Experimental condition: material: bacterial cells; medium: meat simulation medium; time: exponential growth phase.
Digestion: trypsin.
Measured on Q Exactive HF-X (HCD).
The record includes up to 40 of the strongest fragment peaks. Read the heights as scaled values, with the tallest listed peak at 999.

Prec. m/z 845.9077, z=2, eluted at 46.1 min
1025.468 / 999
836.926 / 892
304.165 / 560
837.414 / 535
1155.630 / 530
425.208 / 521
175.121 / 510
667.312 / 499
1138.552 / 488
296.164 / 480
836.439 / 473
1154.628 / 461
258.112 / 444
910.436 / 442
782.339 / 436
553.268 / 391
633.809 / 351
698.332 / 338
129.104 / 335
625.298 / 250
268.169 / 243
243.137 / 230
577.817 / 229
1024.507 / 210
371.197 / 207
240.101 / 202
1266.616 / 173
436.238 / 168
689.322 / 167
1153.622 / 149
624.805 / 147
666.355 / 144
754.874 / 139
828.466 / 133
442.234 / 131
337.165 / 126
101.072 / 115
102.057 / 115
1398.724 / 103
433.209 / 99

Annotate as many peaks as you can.
* 175.121 = y1+
* 304.165 = y2+
* 433.209 = y3+
* 667.312 = y5+
* 782.339 = y6+
* 910.436 = y7+
* 1025.468 = y8+
* 1138.552 = y9+
* 1266.616 = y10+
* 633.809 = y10++
* 698.332 = y11++
* 754.874 = y12++
* 296.164 = b3+
* 425.208 = b4+
* 553.268 = b5+
* 666.355 = b6+
* 1024.507 = b9+
* 624.805 = y10-H2O++
* 625.298 = y10-NH3++
* 689.322 = y11-H2O++
* 268.169 = a3+
* 240.101 = EQ-H2O internal
* 243.137 = IE internal
* 258.112 = EQ internal
* 371.197 = IEQ internal
* 442.234 = AIEQ internal
* 101.072 = imm. Q
* 102.057 = imm. E

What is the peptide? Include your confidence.
(-17.03)-QAIEQIDKDSFEER (prob. 99%)

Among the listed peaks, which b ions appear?
b3, b4, b5, b6 and b9.

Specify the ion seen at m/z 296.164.
Identity of m/z 296.164: b3+ - the first 3 residues (QAI), charge 1+.

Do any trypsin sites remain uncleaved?
Number missed: 1, directly after K8.